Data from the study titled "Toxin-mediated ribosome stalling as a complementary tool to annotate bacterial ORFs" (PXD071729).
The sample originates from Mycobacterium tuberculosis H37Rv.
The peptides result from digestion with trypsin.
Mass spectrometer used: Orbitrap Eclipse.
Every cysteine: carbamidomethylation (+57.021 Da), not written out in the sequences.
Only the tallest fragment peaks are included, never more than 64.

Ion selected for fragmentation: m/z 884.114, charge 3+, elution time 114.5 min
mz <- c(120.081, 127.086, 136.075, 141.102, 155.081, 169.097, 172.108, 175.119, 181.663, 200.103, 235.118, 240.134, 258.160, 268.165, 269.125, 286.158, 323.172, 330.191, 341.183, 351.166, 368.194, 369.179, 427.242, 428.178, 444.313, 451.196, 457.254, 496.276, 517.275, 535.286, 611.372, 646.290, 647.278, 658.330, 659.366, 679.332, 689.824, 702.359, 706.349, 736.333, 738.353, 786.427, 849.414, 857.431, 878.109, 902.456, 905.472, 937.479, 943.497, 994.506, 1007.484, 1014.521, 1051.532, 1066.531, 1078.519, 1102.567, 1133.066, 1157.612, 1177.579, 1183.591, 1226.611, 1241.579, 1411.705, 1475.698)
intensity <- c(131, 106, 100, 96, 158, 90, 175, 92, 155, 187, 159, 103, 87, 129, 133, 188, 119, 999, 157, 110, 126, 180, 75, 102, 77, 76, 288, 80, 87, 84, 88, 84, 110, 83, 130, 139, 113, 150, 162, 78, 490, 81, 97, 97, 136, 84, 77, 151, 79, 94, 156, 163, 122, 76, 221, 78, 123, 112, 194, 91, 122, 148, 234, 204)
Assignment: QASVYDIATLLPHYAGTLVADEM[Oxidation]R
Confidence in the match: 0.99
Not ruled out: n/a
Intensity explained: 44% | Taxon: Mycobacterium tuberculosis | Precursor neutral mass: 2649.320 Da
Peaks accounted for: 738.353 = y13 2+; 1411.705 = y13-CH4SO; 1078.519 = y10; 1475.698 = y13; 1177.579 = y11-CH4SO; 200.103 = b2; 369.179 = b4-NH3; 172.108 = a2; 1014.521 = y10-CH4SO; 706.349 = y13-CH4SO 2+; 1007.484 = y9; 937.479 = y17 2+; 1241.579 = y11; 878.109 = p-H2O 3+; 269.125 = b3-H2O; 368.194 = b4-H2O; 1133.066 = y20 2+; 1051.532 = y19 2+; 689.824 = y12 2+; 1157.612 = b11-H2O; 136.075 = immonium Y; 849.414 = y7; 175.119 = y1; 646.290 = b6-H2O; 736.333 = y6; 451.196 = y3